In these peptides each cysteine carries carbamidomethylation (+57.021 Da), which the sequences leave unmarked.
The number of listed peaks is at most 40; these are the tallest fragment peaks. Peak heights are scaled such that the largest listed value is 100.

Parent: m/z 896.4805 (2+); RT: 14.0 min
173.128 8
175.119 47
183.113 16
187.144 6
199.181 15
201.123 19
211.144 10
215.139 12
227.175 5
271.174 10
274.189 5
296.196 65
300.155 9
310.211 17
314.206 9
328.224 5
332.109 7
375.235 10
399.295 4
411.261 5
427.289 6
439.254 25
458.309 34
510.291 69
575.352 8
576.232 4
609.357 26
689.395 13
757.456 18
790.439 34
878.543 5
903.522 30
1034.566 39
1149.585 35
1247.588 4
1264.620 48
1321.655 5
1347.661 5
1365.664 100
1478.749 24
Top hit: VTIITDDMLTNSITVR, 99%
Theoretical neutral mass: 1790.9448 Da
Share of listed intensity explained: 73%
Neutral mass: 1790.946 Da
Order not fixed by the main ion series: V1-T2, S12-I13
Explained peaks: y1 (175.119), y2 (274.189), y3 (375.235), y5 (575.352), y6 (689.395), y7 (790.439), y8 (903.522), y9 (1034.566), y10 (1149.585), y11 (1264.620), y12 (1365.664), y13 (1478.749), b2 (201.123), b3 (314.206), b4 (427.289), y11-NH3 (1247.588), y12-H2O (1347.661), b2-H2O (183.113), b3-H2O (296.196), a2 (173.128), a4 (399.295), internal-TI-CO (187.144), internal-II-CO (199.181), internal-TI (215.139), internal-II (227.175), internal-TII-H2O (310.211), internal-TII (328.224), internal-TDD (332.109)

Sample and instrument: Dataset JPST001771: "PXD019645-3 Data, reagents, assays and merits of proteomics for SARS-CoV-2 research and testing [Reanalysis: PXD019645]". Recorded for this sample: material: cells. Proteolysis was carried out with trypsin. Spectra were acquired on Orbitrap Fusion Lumos.